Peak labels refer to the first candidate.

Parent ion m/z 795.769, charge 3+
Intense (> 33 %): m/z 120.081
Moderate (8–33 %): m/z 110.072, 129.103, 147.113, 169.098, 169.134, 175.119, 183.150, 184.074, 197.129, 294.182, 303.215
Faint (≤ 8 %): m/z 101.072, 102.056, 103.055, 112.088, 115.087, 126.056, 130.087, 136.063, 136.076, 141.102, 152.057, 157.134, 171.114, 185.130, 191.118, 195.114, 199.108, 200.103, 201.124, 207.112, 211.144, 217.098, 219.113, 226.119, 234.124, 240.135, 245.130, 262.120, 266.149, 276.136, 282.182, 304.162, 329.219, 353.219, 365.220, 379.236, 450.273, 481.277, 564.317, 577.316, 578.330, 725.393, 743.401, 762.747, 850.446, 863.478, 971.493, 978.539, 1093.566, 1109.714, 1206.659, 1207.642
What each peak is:
- y1+, 147.113
- y5+, 564.317
- y8+, 850.446
- y9+, 978.539
- y10+, 1093.566
- y11+, 1206.659
- y21+++, 762.747
- b2+, 197.129
- b3+, 294.182
- b4+, 365.220
- y1-H2O+, 129.103
- y1-NH3+, 130.087
- a2+, 169.134
- int(PPA), 266.149
- int(PAL), 282.182
- int(PALA), 353.219
- int(PPAL), 379.236
- int(PPALA), 450.273
- int(PALAQ), 481.277
- int(PPALAQ), 578.330
- Q immonium, 101.072
- F immonium, 120.081
Peptide: VPPALAQFQQVLDKNTAAQAFK
Assignment confidence: 90%
Chemical formula: C109H173N29O31
Share of listed intensity explained: 52%
Backbone bonds with an ion: 10 of 21
Neutral mass: 2384.285 Da

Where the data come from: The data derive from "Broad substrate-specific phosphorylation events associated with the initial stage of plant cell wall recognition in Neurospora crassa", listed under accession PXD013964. The sample derives from Neurospora crassa. The sample: strain: FGSC 2489; genotype: wild type; medium: Vogel's salts, pre-grown on 2% sucrose; treatment: glucomannodextrins; dose: 2 mM; time: 2 minute; extract: IMAC phosphopeptide enrichment. Digested with trypsin. MS instrument: Q Exactive.